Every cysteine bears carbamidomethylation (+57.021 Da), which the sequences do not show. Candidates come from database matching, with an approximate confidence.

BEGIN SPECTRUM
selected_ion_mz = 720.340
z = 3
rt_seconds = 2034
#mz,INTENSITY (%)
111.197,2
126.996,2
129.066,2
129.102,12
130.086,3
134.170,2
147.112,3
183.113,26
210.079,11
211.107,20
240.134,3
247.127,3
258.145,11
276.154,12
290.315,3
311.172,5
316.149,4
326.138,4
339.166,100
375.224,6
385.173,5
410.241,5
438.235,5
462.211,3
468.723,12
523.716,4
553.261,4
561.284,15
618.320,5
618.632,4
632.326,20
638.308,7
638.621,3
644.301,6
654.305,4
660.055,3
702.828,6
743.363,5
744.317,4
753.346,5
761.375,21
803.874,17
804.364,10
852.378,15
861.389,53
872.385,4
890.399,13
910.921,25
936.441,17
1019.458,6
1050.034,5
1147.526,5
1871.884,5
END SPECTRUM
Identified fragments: {"int AG": 129.066, "y1-H2O": 129.102, "y1-NH3": 130.086, "y1": 147.112, "a2": 183.113, "b2": 211.107, "y2-H2O": 258.145, "y2": 276.154, "a3": 311.172, "int VDT": 316.149, "b3": 339.166, "y3": 375.224, "a4": 410.241, "b4": 438.235, "b5": 553.261, "y5": 561.284, "y6": 632.326, "y11++": 638.308, "b6": 654.305, "y12++": 702.828, "y7-H2O": 743.363, "y13++": 753.346, "y7": 761.375, "y14++": 803.874, "y15-H2O++": 852.378, "y15++": 861.389, "y8": 890.399, "y16++": 910.921, "y9": 1019.458, "y10": 1147.526}
Proposed sequence: [Gln->pyro-Glu]-QVQVDTTEKQEEEAGEVEK (99%)
Modifications: cyclisation to pyroglutamate on the N-terminus
Chemical formula: C89H143N23O39
Monoisotopic mass: 2157.9914 Da
Share of listed intensity explained: 79%
Bond coverage: 16 of 18
From protein: Protein FAM221B (FAM221B, A6H8Z2)
Protein positions: 163-181
Precursor neutral mass: 2157.998 Da

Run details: Source organism: Homo sapiens. Ions fragmented via HCD.